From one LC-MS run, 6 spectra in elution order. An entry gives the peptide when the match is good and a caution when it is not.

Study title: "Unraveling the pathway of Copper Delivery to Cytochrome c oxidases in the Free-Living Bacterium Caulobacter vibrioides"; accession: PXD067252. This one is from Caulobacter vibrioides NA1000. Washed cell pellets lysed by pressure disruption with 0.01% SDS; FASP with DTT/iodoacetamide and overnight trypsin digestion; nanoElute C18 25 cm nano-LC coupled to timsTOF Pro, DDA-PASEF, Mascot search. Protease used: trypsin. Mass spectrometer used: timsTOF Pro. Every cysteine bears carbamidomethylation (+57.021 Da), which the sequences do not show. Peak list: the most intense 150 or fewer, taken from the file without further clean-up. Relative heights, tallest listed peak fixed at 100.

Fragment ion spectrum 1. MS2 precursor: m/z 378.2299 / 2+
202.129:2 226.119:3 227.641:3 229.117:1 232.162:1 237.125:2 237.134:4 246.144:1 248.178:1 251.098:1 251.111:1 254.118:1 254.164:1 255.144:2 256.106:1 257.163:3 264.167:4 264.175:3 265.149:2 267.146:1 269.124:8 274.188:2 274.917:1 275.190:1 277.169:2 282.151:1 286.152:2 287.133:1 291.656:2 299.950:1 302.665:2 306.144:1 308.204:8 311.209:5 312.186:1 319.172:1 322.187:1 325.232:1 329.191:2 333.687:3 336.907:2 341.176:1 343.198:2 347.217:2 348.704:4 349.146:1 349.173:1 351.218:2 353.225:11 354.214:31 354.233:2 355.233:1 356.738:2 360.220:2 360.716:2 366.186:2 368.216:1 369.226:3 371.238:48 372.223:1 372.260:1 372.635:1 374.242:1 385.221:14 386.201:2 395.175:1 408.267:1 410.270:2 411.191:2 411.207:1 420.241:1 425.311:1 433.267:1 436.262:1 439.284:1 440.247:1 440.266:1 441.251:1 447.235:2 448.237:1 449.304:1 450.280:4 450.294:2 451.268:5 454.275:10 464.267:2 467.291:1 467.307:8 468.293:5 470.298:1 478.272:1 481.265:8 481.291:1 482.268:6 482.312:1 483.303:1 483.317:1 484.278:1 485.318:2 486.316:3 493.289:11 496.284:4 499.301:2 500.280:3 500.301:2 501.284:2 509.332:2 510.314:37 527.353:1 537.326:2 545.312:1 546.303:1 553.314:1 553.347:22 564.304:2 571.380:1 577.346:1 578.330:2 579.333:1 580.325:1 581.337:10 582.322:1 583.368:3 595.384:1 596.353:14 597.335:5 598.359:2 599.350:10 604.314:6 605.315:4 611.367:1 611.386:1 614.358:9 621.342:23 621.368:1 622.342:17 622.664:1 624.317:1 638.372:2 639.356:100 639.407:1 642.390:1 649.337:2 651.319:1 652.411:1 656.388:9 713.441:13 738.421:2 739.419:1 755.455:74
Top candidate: unassigned
Precursor neutral mass: 754.445 Da

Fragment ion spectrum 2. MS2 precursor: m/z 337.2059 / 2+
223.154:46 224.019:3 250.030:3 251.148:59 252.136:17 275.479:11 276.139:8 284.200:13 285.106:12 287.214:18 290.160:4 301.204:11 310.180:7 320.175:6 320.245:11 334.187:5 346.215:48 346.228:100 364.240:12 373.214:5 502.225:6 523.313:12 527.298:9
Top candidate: none found
Precursor neutral mass: 672.397 Da

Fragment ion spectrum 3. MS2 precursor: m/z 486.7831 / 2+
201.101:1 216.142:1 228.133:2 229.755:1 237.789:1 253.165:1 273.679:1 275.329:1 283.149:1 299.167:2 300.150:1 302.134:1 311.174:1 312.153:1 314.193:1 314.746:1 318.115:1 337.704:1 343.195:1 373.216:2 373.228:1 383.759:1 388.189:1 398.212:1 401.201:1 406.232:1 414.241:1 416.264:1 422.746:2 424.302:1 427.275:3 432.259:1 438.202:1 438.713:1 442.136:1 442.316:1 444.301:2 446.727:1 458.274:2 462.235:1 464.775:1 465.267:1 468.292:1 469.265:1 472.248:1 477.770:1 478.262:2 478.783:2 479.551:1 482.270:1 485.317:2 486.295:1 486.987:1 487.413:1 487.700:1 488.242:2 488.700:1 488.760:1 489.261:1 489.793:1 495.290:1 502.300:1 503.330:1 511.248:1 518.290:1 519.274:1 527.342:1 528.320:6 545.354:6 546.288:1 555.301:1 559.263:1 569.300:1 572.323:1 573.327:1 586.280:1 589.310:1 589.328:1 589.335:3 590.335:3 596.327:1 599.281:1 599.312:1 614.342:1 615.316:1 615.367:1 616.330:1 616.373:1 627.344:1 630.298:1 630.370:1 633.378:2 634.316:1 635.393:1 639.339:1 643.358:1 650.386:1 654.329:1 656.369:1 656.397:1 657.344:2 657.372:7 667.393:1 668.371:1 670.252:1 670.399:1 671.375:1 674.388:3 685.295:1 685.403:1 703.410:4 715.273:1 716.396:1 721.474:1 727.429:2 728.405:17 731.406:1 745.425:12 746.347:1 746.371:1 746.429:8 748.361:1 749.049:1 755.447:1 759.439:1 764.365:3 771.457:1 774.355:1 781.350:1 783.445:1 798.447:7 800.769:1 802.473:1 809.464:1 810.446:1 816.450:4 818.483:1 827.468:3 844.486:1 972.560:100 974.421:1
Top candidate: no confident match
Precursor neutral mass: 971.552 Da

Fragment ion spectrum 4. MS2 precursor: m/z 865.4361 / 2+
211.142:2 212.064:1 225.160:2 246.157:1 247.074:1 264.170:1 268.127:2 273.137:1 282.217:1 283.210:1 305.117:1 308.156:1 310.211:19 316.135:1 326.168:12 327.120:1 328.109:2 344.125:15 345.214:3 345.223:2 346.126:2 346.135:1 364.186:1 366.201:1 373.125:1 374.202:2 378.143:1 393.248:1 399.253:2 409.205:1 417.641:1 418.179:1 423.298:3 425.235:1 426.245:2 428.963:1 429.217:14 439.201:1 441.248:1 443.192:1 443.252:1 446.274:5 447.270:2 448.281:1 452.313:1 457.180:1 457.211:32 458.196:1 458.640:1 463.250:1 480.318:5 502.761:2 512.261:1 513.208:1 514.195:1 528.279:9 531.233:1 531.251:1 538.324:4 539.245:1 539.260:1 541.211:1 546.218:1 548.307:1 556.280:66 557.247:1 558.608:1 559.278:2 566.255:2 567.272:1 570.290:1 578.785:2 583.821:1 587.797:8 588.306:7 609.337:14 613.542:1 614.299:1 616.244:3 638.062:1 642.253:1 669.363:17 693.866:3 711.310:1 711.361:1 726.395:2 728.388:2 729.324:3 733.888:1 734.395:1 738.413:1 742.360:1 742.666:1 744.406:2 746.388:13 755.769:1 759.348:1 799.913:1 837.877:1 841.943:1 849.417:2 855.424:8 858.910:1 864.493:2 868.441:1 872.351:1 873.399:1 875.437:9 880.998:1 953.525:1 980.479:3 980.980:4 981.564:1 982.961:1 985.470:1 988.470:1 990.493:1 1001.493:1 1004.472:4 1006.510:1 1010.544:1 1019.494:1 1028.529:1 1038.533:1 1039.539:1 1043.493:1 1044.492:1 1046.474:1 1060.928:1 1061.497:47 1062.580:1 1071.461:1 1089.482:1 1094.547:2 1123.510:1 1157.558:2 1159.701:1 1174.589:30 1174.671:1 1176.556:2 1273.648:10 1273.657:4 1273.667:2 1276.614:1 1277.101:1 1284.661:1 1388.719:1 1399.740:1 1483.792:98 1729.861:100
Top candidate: no peptide assigned
Precursor neutral mass: 1728.858 Da

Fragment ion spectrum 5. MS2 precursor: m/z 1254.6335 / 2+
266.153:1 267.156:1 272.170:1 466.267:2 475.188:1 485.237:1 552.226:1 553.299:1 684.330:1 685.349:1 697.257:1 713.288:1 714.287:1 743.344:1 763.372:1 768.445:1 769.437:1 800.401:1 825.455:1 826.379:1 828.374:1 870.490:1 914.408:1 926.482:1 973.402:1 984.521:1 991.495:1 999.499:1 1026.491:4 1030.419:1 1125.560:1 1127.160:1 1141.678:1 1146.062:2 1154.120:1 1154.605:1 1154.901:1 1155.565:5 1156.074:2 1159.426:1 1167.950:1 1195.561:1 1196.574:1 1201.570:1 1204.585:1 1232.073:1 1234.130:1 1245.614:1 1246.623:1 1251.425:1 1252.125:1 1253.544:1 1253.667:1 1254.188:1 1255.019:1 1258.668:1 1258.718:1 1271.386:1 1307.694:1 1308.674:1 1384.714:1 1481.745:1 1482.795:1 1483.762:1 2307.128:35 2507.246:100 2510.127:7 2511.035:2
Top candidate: no peptide assigned
Precursor neutral mass: 2507.252 Da
Several fragments fit a peptide of similar m/z: VTPPASMNDLPALTDDTPVQTAPR [z=2] - y(2) 272.170, b(5) 466.267, b(6) 553.299, b(10) 1026.491, y(13) 1384.714, y(22) 2307.128

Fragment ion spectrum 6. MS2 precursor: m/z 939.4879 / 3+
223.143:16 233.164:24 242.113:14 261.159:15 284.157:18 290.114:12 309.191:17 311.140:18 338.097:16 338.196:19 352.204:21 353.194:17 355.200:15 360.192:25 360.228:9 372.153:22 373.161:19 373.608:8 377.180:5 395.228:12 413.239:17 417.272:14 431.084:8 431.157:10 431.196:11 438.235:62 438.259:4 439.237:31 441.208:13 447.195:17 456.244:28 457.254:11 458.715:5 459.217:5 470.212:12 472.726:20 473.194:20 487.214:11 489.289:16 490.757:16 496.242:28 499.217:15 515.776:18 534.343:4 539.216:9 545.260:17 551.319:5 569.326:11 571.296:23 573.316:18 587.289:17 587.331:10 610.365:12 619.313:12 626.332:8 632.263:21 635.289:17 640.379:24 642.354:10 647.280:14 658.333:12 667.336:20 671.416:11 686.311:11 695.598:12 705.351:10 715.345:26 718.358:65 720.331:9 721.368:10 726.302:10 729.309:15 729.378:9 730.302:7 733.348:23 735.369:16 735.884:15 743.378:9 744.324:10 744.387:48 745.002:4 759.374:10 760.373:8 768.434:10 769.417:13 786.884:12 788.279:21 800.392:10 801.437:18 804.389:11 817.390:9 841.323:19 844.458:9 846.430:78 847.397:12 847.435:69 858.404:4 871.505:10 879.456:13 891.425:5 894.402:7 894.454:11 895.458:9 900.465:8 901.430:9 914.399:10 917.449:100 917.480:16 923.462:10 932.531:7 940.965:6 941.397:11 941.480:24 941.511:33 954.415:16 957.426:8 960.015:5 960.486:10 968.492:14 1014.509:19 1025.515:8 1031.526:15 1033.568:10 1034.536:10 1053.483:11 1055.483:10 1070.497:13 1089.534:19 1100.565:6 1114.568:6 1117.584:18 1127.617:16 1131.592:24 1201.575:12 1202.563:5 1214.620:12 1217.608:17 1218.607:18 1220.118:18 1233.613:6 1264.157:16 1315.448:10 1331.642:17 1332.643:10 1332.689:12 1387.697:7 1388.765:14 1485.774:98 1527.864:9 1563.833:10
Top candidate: no reliable match
Precursor neutral mass: 2815.442 Da